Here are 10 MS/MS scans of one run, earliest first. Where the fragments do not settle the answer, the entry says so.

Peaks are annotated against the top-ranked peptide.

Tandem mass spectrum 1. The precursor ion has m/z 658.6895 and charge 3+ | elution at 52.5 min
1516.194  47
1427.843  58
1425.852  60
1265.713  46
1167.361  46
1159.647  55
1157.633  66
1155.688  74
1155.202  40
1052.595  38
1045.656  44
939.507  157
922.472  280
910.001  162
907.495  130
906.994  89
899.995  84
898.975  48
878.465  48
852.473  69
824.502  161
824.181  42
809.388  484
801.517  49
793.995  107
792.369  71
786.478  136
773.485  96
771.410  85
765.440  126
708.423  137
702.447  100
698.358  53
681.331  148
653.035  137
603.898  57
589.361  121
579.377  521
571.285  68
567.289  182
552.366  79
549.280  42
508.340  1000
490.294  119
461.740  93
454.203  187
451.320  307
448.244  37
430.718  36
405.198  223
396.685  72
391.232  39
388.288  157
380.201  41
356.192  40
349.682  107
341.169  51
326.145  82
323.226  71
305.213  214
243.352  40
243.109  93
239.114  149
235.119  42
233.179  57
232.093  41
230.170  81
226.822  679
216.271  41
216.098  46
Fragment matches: {"y2": 508.340, "y3": 579.377, "b7": 809.388, "y1": 451.320, "b8": 922.472, "b7^2": 405.198, "intact tag": 305.213, "b4": 454.203, "b5": 567.289, "y7": 939.507, "b2": 239.114, "b6": 681.331, "y4": 708.423, "y5": 765.440, "int(NQ)": 243.109, "b8^2": 461.740, "b3": 326.145, "b7-NH3^2": 396.685, "b7-NH3": 792.369, "y6": 852.473, "b6^2": 341.169, "int(SQ)": 216.098, "b5-H2O": 549.280, "int(SSG)": 232.093, "int(QIN)": 356.192, "y8": 1052.595}
Peptide call: THSQINQILSSGEAGK(+304.21) [99%]
Monoisotopic mass: 1973.0503 Da
Protein: Uncharacterized protein (Bd2436, Q6MKF8)
Protein positions: 125-140
Organism: Bdellovibrio bacteriovorus
Precursor neutral mass: 1973.047 Da
Stretches of unproven order: T1-H2

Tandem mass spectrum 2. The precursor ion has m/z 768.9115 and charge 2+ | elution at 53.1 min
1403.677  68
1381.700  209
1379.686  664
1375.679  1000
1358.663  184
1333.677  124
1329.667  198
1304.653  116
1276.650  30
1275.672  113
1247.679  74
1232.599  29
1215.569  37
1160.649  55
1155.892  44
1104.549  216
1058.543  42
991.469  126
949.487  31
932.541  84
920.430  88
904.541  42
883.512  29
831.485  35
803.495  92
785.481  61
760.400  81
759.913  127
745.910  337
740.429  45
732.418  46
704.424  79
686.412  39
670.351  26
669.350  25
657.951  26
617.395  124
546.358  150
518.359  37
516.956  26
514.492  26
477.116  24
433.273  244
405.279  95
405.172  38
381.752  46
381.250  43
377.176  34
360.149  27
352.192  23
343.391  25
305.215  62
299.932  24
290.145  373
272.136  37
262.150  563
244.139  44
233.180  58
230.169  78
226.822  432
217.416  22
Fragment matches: {"y2": 262.150, "b1": 433.273, "y10": 1104.549, "b2": 546.358, "prec-H2O^2": 759.913, "y9": 991.469, "b3": 617.395, "b9": 1275.672, "a1": 405.279, "b5": 803.495, "y8": 920.430, "b6": 932.541, "prec-NH3^2": 760.400, "b4": 704.424, "a9": 1247.679, "intact tag": 305.215, "b5-H2O": 785.481, "b8": 1160.649, "y2-H2O": 244.139, "a6": 904.541, "b4-H2O": 686.412, "a2": 518.359, "y3": 377.176, "y3-NH3": 360.149}
Peptide call: (+304.21)-QLASVT(+27.99)VEDSR [80%] / something else [20%]
Precursor neutral mass: 1535.808 Da

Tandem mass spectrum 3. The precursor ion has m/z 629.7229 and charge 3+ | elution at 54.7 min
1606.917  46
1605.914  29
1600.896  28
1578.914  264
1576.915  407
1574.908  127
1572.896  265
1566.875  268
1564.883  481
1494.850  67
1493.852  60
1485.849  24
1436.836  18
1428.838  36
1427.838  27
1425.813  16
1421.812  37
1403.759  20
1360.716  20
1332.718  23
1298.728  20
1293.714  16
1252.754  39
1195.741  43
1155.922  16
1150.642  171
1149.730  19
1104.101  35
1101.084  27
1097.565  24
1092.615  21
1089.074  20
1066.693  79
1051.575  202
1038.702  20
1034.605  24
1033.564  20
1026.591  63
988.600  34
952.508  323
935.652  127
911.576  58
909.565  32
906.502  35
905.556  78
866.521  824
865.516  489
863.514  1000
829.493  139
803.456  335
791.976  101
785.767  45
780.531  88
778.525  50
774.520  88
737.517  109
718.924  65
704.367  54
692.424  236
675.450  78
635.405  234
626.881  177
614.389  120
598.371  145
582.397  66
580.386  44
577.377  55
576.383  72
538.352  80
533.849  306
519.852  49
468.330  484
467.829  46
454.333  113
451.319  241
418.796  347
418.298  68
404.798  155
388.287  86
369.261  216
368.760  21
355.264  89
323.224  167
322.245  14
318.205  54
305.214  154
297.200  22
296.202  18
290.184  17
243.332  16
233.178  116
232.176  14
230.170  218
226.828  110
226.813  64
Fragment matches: {"b3^2": 468.330, "b2^2": 418.796, "y5-H2O": 803.456, "y6": 952.508, "b4^2": 533.849, "y1": 451.319, "y4": 692.424, "y3": 635.405, "b1^2": 369.261, "y7": 1051.575, "b6^2": 626.881, "y8": 1150.642, "intact tag": 305.214, "b5^2": 598.371, "b3": 935.652, "b1": 737.517, "y2": 538.352, "b4": 1066.693, "b8^2": 718.924, "y3^2": 318.205, "b5": 1195.741, "b6": 1252.754, "y7-H2O": 1033.564, "a4": 1038.702, "b8": 1436.836}
Peptide call: (+304.21)-K(+304.21)VVMT(+27.99)GPSK(+304.21) [90%]
Monoisotopic mass: 1886.1481 Da
Precursor neutral mass: 1886.147 Da
Stretches of unproven order: none

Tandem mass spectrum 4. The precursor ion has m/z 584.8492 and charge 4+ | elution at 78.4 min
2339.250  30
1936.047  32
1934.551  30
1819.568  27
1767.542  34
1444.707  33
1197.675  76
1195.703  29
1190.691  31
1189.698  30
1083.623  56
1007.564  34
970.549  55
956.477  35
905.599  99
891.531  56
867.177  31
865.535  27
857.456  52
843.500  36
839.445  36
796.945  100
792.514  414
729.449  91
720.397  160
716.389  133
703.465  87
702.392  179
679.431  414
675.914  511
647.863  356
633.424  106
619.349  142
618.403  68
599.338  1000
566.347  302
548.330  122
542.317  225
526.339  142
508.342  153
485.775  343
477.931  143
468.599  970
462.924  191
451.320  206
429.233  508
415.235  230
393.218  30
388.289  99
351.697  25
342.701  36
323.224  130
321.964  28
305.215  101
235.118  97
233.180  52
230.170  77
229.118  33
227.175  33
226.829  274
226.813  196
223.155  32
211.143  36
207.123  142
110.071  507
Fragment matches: {"b7^2": 599.338, "b4^2": 429.233, "H immonium": 110.071, "y4": 792.514, "y3": 679.431, "b8^2": 647.863, "b5^2": 485.775, "y2": 566.347, "b6^2": 542.317, "y1": 451.320, "b3-H2O": 702.392, "b3": 720.397, "b9^3": 477.931, "int(PH-CO)": 207.123, "b2": 619.349, "b9^2": 716.389, "y2-H2O": 548.330, "intact tag": 305.215, "y5": 905.599, "int(PH)": 235.118, "b7": 1197.675, "b6": 1083.623, "b5": 970.549, "b4": 857.456, "b4-H2O": 839.445, "int(LS(+27.99))": 229.118, "int(LI)": 227.175}
Peptide call: (+304.21)-WQTHLINPHIILS(+27.99)K(+304.21) [90%]
Monoisotopic mass: 2335.3662 Da
Precursor neutral mass: 2335.368 Da
Stretches of unproven order: W1-Q2

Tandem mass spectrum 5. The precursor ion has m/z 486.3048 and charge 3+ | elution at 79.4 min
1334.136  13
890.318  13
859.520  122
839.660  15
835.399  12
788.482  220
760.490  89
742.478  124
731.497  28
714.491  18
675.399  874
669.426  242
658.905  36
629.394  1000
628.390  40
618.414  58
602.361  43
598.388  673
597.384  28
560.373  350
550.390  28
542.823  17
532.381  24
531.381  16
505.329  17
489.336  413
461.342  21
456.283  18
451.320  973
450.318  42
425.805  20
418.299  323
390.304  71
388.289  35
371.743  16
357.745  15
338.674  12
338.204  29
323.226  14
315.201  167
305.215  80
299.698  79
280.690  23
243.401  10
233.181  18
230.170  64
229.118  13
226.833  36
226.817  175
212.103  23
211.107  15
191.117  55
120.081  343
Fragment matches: {"y1": 451.320, "b4": 675.399, "y2": 598.388, "b2": 489.336, "b3": 560.373, "F immonium": 120.081, "b1": 418.299, "y3": 669.426, "b5": 788.482, "b6": 859.520, "a5": 760.490, "intact tag": 305.215, "y2^2": 299.698, "a1": 390.304, "a3": 532.381, "a2": 461.342, "int(S(+27.99)I-H2O)": 211.107, "int(S(+27.99)I)": 229.118}
Peptide call: (+304.21)-LAAS(+27.99)IAFK(+304.21) [90%]
Monoisotopic mass: 1455.8946 Da
Precursor neutral mass: 1455.893 Da
Stretches of unproven order: none

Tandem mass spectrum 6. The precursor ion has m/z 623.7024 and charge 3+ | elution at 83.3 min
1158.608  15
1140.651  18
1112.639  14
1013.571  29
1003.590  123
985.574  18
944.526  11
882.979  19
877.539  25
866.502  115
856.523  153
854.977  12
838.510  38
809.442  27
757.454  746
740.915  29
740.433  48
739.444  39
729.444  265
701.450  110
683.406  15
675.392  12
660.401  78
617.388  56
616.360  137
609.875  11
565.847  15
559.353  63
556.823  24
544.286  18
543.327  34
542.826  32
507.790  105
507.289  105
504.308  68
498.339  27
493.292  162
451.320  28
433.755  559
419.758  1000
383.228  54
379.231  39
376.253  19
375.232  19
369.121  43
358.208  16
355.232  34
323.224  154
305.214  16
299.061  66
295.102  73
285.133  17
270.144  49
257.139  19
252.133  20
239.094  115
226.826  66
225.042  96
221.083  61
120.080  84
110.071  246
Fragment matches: {"y8-H2O^2": 419.758, "y7": 757.454, "b5^2": 433.755, "b4": 729.444, "H immonium": 110.071, "y9-H2O^2": 493.292, "y8": 856.523, "b3": 616.360, "y9": 1003.590, "b5": 866.502, "a4": 701.450, "b6^2+i": 507.790, "b6^2": 507.289, "F immonium": 120.080, "y6": 660.401, "y5": 559.353, "int(PTAI)": 383.228, "int(PTA)": 270.144, "y7-NH3": 740.433, "y7-H2O": 739.444, "y7^2": 379.231, "y8-H2O": 838.510, "b6": 1013.571, "b7^2": 556.823, "int(PTA-H2O)": 252.133, "y3": 375.232, "int(HF-CO)": 257.139, "y10": 1140.651, "y9-H2O": 985.574, "int(HF)": 285.133, "y3-NH3": 358.208, "intact tag": 305.214, "b7": 1112.639}
Peptide call: (+304.21)-Q(-17.03)ISLHFVPTAILSR [70%] / something else [30%]
Precursor neutral mass: 1868.085 Da

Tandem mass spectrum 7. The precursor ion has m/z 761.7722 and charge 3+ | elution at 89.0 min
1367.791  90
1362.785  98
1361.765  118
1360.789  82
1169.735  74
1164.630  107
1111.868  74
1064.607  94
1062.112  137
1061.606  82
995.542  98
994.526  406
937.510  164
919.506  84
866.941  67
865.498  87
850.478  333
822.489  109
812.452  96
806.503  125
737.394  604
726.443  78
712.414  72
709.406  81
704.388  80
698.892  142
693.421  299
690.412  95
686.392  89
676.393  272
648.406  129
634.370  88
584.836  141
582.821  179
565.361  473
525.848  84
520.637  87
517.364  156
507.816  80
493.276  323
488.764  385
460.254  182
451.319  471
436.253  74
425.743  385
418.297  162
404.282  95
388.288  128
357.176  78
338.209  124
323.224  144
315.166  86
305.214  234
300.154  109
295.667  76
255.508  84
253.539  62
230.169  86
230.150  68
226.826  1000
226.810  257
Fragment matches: {"b4": 737.394, "y2": 565.361, "y1": 451.319, "b7": 994.526, "b5": 850.478, "b2": 493.276, "y3": 693.421, "y3-NH3": 676.393, "intact tag": 305.214, "b6": 937.510, "y4": 806.503, "int(GIE)": 300.154, "a5": 822.489, "b9": 1164.630, "int(SGIG)": 315.166, "b6-H2O": 919.506}
Peptide call: (+304.21)-GMPFISGIGIEALQNK(+304.21) [99%]
Monoisotopic mass: 2282.2954 Da
Precursor neutral mass: 2282.295 Da
Stretches of unproven order: G1-M2, P3-F4, I8-G9, I10-A12

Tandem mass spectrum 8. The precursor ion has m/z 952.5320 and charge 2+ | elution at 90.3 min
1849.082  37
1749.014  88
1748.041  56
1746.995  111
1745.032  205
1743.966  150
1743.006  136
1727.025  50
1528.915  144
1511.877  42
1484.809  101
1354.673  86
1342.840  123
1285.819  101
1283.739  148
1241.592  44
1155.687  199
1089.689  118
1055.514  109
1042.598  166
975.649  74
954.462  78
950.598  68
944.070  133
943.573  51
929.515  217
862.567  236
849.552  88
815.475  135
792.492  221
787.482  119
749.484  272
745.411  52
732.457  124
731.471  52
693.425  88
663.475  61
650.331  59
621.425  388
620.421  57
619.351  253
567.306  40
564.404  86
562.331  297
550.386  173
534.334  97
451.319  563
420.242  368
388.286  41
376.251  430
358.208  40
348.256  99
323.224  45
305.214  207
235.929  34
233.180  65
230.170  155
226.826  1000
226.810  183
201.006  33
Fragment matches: {"y1": 451.319, "b1": 420.242, "intact tag": 305.214, "y2": 550.386, "b7": 1055.514, "y10": 1484.809, "y4": 849.552, "b9": 1354.673, "b6": 954.462, "y5": 950.598, "y3": 663.475, "b8": 1241.592, "b2": 567.306}
Peptide call: (+304.21)-N(+0.98)FGSGWTWLVK(+304.21) [99%]
Monoisotopic mass: 1903.0489 Da
Precursor neutral mass: 1903.049 Da
Stretches of unproven order: G3-W6

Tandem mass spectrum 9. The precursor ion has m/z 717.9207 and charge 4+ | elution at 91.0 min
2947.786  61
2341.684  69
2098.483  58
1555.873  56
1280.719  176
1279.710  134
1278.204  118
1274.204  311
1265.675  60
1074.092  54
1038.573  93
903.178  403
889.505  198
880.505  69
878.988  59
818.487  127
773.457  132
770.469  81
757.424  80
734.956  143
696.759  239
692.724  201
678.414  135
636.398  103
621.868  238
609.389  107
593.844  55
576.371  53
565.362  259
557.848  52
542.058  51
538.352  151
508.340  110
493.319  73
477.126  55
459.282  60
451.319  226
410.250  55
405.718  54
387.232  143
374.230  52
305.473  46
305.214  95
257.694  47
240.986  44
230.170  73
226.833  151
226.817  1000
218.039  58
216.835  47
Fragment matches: {"b5^2": 621.868, "y1": 451.319, "y2": 538.352, "b7^2": 734.956, "b6^2": 678.414, "y3": 609.389, "intact tag": 305.214, "b14^2": 1038.573, "b8^2": 770.469, "y13^2": 757.424, "b3^2": 493.319, "b15^2": 1074.092}
Peptide call: (+304.21)-K(+304.21)TFQEILAALGTGDALASK(+304.21) and a sodium ion in place of a proton (+21.982 Da), position not fixed by the fragments [90%]
Precursor neutral mass: 2867.654 Da

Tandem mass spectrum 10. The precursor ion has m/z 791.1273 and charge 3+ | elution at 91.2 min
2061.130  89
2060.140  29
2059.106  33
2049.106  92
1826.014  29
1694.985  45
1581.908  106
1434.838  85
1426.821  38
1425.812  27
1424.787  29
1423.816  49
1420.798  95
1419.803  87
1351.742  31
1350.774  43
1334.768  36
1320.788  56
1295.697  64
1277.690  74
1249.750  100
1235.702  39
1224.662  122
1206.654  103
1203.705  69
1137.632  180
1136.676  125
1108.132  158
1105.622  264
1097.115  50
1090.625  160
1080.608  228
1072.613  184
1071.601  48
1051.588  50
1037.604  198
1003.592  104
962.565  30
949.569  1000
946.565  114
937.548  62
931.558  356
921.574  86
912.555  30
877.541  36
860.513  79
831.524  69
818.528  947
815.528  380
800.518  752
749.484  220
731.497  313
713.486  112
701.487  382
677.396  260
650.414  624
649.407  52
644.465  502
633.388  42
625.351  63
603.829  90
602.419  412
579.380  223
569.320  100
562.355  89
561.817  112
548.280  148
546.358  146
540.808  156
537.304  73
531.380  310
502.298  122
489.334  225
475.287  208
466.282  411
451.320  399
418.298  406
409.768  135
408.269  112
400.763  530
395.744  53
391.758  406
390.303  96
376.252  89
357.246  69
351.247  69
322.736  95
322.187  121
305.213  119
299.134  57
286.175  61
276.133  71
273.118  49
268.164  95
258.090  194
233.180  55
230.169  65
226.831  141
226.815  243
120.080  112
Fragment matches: {"b8-NH3": 1105.622, "b4": 677.396, "y6": 1037.604, "b15-NH3^2": 1090.625, "y4": 548.280, "b3": 546.358, "y7": 1136.676, "y2": 322.187, "intact tag": 305.213, "F immonium": 120.080, "y11": 1581.908, "y8": 1249.750, "b1": 376.252, "y10": 1434.838, "b6": 937.548, "y9": 1320.788, "b7": 1051.588, "y12": 1694.985, "b9": 1235.702, "b10": 1334.768, "b12^2": 912.555, "y5-H2O": 962.565, "y13": 1826.014}
Peptide call: (+304.21)-AGLMLFNALVGK(+304.21)PEFR [70%] / (+304.21)-AGLMLFNAVIGK(+304.21)PEFR [20%]
Precursor neutral mass: 2370.360 Da
Probable co-eluting peptide: (+304.21)-IAIVNM(+15.99)GSLFQQVAQK(+304.21), 3+, precursor 791.13. Ions: y1 451.320, b2 489.334, y2 579.380, b3 602.419, y3 650.414, b4 701.487, y4 749.484, b5 815.528, y5 877.541

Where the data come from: Proteins were subjected to digestion with trypsin. Measurements were performed with Orbitrap Fusion Lumos as the instrument.